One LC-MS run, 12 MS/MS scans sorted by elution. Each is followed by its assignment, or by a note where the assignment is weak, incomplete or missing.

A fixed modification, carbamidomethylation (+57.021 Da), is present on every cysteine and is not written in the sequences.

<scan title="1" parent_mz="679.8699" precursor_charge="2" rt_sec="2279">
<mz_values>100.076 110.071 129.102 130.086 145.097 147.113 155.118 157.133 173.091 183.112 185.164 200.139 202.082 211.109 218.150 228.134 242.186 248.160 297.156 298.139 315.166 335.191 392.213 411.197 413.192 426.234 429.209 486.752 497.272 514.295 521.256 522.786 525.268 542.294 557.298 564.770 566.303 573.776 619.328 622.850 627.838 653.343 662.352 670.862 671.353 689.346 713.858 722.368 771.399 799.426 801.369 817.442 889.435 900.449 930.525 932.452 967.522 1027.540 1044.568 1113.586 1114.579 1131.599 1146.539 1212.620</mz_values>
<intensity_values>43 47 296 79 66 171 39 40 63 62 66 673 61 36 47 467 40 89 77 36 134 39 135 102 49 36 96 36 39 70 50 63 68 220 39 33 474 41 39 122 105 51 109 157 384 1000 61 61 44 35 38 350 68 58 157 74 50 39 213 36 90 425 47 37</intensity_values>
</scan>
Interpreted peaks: 147.113 (y1 +K), 248.160 (y2 +T), 335.191 (y3 +S), 392.213 (y4 +G), 521.256 (y5 +E), 689.346 (y7 +PA), 817.442 (y8 +K), 930.525 (y9 +L), 1044.568 (y10 +N), 522.786 (y10++), 1131.599 (y11 +S), 566.303 (y11++), 622.850 (y12++ +L), 228.134 (b2 +NL), 315.166 (b3 +S), 429.209 (b4 +N), 542.294 (b5 +L), 967.522 (b9), 1212.620 (b12 +GST), 129.102 (y1-H2O), 130.086 (y1-NH3), 799.426 (y8-H2O), 1027.540 (y10-NH3), 1113.586 (y11-H2O), 1114.579 (y11-NH3), 557.298 (y11-H2O++), 211.109 (b2-NH3), 297.156 (b3-H2O), 298.139 (b3-NH3), 411.197 (b4-H2O), 525.268 (b5-NH3), 200.139 (a2), 514.295 (a5), 670.862 (p-H2O++), 671.353 (p-NH3++), 202.082 (internal-SN), 242.186 (internal-LK), 426.234 (internal-KPAE)
First choice: NLSNLKPAEGSTK (confidence 0.99)
Calculated mass: 1357.7201 Da | Stretches of unproven order: P7-A8

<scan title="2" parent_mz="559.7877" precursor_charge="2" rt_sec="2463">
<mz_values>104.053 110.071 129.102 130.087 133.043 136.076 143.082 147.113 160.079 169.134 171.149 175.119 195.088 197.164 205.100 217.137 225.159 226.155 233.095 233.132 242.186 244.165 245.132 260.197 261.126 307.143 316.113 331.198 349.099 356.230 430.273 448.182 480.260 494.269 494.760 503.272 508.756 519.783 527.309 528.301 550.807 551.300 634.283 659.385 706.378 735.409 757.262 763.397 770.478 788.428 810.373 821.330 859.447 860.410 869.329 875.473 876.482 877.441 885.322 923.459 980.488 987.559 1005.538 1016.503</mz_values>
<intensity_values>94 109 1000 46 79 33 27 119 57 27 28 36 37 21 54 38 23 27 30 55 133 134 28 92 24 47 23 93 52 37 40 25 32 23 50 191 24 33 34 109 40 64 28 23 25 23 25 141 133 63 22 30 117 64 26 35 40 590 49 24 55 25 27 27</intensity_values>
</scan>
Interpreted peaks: 147.113 (y1 +K), 260.197 (y2 +L), 770.478 (y7), 494.269 (y9++ +GC), 349.099 (b3 +MGC), 129.102 (y1-H2O), 130.087 (y1-NH3), 104.053 (Imm-M), 133.043 (Imm-C(cam))
First choice: MGCPIKGDLK (confidence 0.90)
Calculated mass: 1117.5624 Da | Stretches of unproven order: G2-C3, P4-D8
Probably co-isolated: LKNGFEVSPK/2 at m/z 559.81, with 242.186 (b2), 244.165 (y2), 331.198 (y3), 356.230 (b3), 706.378 (y6), 763.397 (y7), 788.428 (b7), 877.441 (y8), 1005.538 (y9)

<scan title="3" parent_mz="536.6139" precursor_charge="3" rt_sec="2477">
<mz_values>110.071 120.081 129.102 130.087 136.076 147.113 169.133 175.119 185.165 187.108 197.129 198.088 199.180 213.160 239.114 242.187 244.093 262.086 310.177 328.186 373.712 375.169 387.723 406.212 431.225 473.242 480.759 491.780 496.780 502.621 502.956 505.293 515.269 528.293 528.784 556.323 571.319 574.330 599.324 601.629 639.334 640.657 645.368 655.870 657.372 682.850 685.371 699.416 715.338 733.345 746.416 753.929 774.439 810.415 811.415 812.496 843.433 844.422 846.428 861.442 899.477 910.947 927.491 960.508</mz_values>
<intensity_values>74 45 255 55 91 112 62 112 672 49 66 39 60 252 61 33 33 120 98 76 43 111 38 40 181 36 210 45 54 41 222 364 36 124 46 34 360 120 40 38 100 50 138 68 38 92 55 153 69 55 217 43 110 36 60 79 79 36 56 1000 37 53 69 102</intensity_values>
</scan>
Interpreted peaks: 175.119 (y1 +R), 556.323 (y5), 657.372 (y6 +T), 239.114 (b2 +TH), 685.371 (b6), 110.071 (Imm-H), 136.076 (Imm-Y)
First choice: THAYLVEHTNAPVR (confidence 0.90)
Calculated mass: 1606.8216 Da | Stretches of unproven order: T1-H2, A3-V6, E7-H8, N10-V13
Probably co-isolated: LVDTAGRVDK/2 at m/z 537.30, with 147.113 (y1), 213.160 (b2), 328.186 (b3), 574.330 (y5), 645.368 (y6), 746.416 (y7), 861.442 (y8), 927.491 (b9)

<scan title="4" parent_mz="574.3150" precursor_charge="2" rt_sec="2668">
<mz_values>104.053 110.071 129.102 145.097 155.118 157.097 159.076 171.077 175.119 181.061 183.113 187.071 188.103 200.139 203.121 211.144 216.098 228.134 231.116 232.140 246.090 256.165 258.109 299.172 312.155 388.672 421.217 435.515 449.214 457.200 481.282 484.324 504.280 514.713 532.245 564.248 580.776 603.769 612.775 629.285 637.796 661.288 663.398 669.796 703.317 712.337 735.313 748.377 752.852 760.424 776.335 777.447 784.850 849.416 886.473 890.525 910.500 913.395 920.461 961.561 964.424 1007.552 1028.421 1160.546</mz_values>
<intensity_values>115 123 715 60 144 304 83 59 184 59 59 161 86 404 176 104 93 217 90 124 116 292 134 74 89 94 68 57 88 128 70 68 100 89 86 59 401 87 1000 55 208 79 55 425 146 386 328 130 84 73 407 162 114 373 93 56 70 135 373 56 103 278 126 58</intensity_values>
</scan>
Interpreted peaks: 175.119 (y1 +R), 663.398 (y5), 777.447 (y6 +N), 890.525 (y7 +L), 961.561 (y8 +A), 481.282 (y8++), 187.071 (b2 +GE), 258.109 (b3 +A), 760.424 (y6-NH3), 159.076 (a2)
First choice: GEALNNFVKR (confidence 0.90)
Calculated mass: 1146.6146 Da | Stretches of unproven order: G1-E2, N6-K9

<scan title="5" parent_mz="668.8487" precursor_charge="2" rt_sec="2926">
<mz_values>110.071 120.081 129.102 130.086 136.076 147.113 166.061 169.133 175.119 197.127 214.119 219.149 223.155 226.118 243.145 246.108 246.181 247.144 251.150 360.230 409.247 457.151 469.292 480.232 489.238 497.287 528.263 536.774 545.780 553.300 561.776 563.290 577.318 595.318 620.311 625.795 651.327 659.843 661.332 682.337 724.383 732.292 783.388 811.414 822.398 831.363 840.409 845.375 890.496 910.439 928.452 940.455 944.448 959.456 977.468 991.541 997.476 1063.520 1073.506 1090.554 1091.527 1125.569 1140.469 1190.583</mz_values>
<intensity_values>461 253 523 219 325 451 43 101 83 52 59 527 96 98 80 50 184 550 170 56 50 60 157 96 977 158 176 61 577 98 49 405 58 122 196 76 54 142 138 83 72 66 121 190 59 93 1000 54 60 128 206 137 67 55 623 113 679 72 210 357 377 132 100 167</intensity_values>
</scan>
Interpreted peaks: 147.113 (y1 +K), 246.181 (y2 +V), 409.247 (y3 +Y), 553.300 (y5 +GS), 682.337 (y6 +E), 783.388 (y7 +T), 840.409 (y8 +G), 977.468 (y9 +H), 489.238 (y9++), 1090.554 (y10 +L), 545.780 (y10++), 595.318 (y11++ +V), 247.144 (b2 +FV), 360.230 (b3 +L), 497.287 (b4 +H), 928.452 (b9), 1190.583 (b11 +YV), 129.102 (y1-H2O), 130.086 (y1-NH3), 822.398 (y8-H2O), 959.456 (y9-H2O), 480.232 (y9-H2O++), 536.774 (y10-H2O++), 910.439 (b9-H2O), 1073.506 (b10-H2O), 219.149 (a2), 469.292 (a4), 659.843 (p-H2O++), 223.155 (internal-LH-CO), 251.150 (internal-LH), 110.071 (Imm-H), 120.081 (Imm-F), 136.076 (Imm-Y)
First choice: FVLHGTEGSYVK (confidence 0.99)
Calculated mass: 1335.6823 Da | Stretches of unproven order: G8-S9
Probably co-isolated: VNKGESFSMLAR/2 at m/z 669.85, with 175.119 (y1), 214.119 (b2), 724.383 (y6), 811.414 (y7), 940.455 (y8), 997.476 (y9), 1125.569 (y10)

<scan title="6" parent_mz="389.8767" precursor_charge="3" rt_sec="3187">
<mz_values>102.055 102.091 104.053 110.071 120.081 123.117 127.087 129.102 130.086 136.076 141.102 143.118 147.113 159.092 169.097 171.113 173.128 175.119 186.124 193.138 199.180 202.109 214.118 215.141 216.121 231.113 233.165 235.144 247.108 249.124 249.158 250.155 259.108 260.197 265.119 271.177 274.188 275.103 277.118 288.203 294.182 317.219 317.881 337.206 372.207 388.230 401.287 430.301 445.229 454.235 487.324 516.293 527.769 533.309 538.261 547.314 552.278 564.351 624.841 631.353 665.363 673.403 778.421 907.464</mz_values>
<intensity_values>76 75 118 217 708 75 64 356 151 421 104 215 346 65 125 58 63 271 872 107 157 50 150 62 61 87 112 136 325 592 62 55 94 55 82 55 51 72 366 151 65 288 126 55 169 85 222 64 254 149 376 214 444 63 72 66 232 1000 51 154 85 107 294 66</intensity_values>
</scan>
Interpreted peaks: 175.119 (y1 +R), 274.188 (y2 +V), 388.230 (y3 +N), 631.353 (y5 +DK), 778.421 (y6 +F), 907.464 (y7 +E), 454.235 (y7++), 527.769 (y8++ +F), 250.155 (y4-NH3++), 445.229 (y7-H2O++), 233.165 (a2), 102.055 (Imm-E), 120.081 (Imm-F)
First choice: IFEFDKNVR (confidence 0.99)
Calculated mass: 1166.6084 Da | Stretches of unproven order: D5-K6

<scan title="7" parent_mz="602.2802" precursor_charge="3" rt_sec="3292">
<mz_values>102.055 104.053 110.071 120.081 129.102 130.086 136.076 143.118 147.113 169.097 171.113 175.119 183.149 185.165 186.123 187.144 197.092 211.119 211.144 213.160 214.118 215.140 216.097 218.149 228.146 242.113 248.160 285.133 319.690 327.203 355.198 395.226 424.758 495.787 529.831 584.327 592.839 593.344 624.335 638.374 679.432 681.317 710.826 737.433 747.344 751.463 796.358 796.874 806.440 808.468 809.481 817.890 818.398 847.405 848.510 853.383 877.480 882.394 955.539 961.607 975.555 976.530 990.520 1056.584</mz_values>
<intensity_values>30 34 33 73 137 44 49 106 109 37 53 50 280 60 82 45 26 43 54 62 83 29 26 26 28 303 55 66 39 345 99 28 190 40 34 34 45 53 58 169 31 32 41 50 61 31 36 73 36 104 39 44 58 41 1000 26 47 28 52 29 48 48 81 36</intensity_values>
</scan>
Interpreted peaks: 147.113 (y1 +K), 218.149 (y2 +A), 624.335 (y5 +YDK), 681.317 (y11++), 796.358 (y13++ +TE), 853.383 (y14++ +N), 214.118 (b2 +VN), 129.102 (y1-H2O), 130.086 (y1-NH3), 197.092 (b2-NH3), 186.123 (a2), 102.055 (Imm-E), 104.053 (Imm-M), 136.076 (Imm-Y)
First choice: VNTEMM(+15.99)NTMIYDKAK (confidence 0.30) / VNTEMMNTM(+15.99)IYDKAK (confidence 0.30) / VNTEM(+15.99)MNTMIYDKAK (confidence 0.25)
The doubt is over which residue is modified.

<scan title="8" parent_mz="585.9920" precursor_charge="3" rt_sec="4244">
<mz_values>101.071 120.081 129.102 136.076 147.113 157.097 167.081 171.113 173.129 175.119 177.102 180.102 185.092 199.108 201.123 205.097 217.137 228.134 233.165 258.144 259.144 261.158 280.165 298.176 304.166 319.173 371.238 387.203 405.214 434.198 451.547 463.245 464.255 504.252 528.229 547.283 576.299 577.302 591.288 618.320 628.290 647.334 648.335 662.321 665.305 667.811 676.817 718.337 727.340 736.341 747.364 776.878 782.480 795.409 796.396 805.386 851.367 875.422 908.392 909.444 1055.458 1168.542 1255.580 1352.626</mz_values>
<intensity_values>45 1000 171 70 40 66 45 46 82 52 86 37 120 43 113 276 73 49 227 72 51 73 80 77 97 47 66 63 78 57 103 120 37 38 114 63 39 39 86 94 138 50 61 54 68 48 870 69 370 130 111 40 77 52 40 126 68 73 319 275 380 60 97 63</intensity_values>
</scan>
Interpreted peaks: 175.119 (y1 +R), 319.173 (y3 +SG), 434.198 (y4 +D), 547.283 (y5 +L), 618.320 (y6 +A), 747.364 (y7 +E), 875.422 (y8 +Q), 782.480 (b8), 101.071 (Imm-Q)
First choice: IAKPSLTAVQEALDSGR (confidence 0.90)
Calculated mass: 1754.9527 Da | Stretches of unproven order: I1-A8, S15-G16
Probably co-isolated: FGVTPSIFGDASDCRK/3 at m/z 586.28, with 147.113 (y1), 205.097 (b2), 304.166 (b3), 405.214 (b4), 463.245 (y3), 665.305 (y5), 736.341 (y6), 851.367 (y7), 908.392 (y8), 1055.458 (y9), 1168.542 (y10), 1255.580 (y11), 1352.626 (y12)

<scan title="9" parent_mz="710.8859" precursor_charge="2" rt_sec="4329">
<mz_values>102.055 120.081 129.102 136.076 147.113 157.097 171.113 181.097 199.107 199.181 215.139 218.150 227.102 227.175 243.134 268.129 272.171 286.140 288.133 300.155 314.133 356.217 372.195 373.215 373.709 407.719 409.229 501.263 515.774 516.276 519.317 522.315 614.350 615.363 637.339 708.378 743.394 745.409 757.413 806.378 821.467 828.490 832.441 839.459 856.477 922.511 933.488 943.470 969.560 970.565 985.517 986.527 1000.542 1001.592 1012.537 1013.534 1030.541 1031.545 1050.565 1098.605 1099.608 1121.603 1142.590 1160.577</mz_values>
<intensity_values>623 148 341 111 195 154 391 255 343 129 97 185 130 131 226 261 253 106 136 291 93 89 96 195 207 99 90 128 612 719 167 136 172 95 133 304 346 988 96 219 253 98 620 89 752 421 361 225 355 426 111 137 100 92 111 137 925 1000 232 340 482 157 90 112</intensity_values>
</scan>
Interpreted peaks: 272.171 (y2 +PR), 409.229 (y3 +H), 522.315 (y4 +L), 637.339 (y5 +D), 708.378 (y6 +A), 821.467 (y7 +L), 922.511 (y8 +T), 1050.565 (y9 +Q), 1121.603 (y10 +A), 300.155 (b3 +ADL), 1012.537 (b10), 1013.534 (b10 isotope)
First choice: ADLAQTLADLHPR (confidence 0.90)
Calculated mass: 1419.7470 Da | Stretches of unproven order: A1-L3, P12-R13
Probably co-isolated: VGDTKIELLEPTSPESTIAK/3 at m/z 710.05, with 147.113 (y1), 157.097 (b2), 218.150 (y2), 501.263 (b5), 519.317 (y5), 614.350 (b6), 743.394 (b7), 745.409 (y7), 832.441 (y8), 856.477 (b8), 933.488 (y9), 969.560 (b9), 1030.541 (y10), 1098.605 (b10)

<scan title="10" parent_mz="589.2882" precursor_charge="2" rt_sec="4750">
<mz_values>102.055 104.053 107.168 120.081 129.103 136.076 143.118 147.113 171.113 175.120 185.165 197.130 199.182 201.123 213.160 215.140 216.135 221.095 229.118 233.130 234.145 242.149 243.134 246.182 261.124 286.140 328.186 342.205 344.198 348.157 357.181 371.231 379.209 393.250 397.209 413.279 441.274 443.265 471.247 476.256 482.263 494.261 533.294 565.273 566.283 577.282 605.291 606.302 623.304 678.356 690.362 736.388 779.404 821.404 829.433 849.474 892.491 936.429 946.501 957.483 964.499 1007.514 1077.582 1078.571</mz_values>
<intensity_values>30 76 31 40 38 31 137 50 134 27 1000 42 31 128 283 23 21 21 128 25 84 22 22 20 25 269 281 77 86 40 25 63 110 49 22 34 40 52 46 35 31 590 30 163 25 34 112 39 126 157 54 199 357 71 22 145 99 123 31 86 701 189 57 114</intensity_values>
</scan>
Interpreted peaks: 221.095 (y2 +MA), 577.282 (y5 +RAE), 690.362 (y6 +L), 821.404 (y7 +M), 936.429 (y8 +D), 242.149 (b3 +AGL), 357.181 (b4 +D), 379.209 (b7++ +MLR), 957.483 (b9 +AE), 102.055 (Imm-E), 104.053 (Imm-M)
First choice: AGLDMLRAEMA (confidence 0.90)
Calculated mass: 1176.5631 Da | Stretches of unproven order: A1-L3, A8-E9, M10-A11
Probably co-isolated: VIDLLEPYSK/2 at m/z 588.83, with 147.113 (y1), 213.160 (b2), 234.145 (y2), 328.186 (b3), 397.209 (y3), 441.274 (b4), 494.261 (y4), 623.304 (y5), 736.388 (y6), 849.474 (y7), 964.499 (y8), 1077.582 (y9)

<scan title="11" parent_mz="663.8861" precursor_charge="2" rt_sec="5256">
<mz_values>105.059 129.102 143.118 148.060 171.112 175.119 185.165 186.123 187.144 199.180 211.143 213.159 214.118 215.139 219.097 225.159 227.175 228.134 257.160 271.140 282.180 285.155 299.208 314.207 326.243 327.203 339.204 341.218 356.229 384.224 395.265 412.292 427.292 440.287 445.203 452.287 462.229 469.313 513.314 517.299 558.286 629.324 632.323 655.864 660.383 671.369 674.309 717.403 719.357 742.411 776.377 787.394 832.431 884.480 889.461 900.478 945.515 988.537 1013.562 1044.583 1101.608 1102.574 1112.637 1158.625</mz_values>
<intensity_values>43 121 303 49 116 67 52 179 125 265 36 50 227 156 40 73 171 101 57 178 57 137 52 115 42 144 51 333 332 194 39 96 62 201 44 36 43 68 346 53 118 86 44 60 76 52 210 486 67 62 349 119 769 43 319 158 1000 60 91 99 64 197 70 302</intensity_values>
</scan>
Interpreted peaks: 175.119 (y1 +R), 462.229 (y4 +TGE), 674.309 (y6 +PD), 787.394 (y7 +L), 900.478 (y8 +L), 1013.562 (y9 +I), 1112.637 (y10 +V), 215.139 (b2 +TI), 314.207 (b3 +V), 427.292 (b4 +I), 445.203 (y4-NH3), 187.144 (a2)
First choice: TIVILLPDTGER (confidence 0.90)
Calculated mass: 1325.7555 Da | Stretches of unproven order: T1-I2, P7-D8, T9-E11
Probably co-isolated: GIGGVIDGFPAGIR/2 at m/z 664.87, with 171.112 (b2), 228.134 (b3), 285.155 (b4), 384.224 (b5), 513.314 (y5), 660.383 (y6), 717.403 (y7), 832.431 (y8), 945.515 (y9), 1044.583 (y10), 1101.608 (y11), 1158.625 (y12)

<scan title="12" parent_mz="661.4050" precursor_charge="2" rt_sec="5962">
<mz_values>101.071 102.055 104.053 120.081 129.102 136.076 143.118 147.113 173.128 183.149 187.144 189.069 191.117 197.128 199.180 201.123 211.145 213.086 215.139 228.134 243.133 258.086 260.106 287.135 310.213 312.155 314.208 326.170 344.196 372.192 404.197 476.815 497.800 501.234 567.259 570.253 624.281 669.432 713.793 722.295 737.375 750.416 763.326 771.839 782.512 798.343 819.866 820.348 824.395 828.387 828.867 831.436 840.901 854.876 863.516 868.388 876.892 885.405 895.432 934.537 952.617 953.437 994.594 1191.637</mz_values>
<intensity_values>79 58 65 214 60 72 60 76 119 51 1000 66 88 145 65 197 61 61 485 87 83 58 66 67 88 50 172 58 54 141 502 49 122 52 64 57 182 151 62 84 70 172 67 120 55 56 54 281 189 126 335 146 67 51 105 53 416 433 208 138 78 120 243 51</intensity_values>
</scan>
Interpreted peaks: 147.113 (y1 +K), 669.432 (y7), 782.512 (y8 +L), 994.594 (y10 +PD), 497.800 (y10++), 215.139 (b2 +IT), 129.102 (y1-H2O), 197.128 (b2-H2O), 310.213 (b3-H2O), 187.144 (a2), 228.134 (internal-GIG), 326.170 (internal-LPD)
First choice: ITLPDLPGIGVVK (confidence 0.90)
Calculated mass: 1320.8017 Da | Stretches of unproven order: I1-T2, P4-D5, P7-V12
Probably co-isolated: MGAEAIYDLLAR/2 at m/z 661.84, with 189.069 (b2), 260.106 (b3), 750.416 (y6), 934.537 (y8), 1191.637 (y11)

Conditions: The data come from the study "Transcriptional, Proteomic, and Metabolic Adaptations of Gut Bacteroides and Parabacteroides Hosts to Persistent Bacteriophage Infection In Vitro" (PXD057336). Protease used: trypsin. Measured on Orbitrap Exploris 480 (HCD).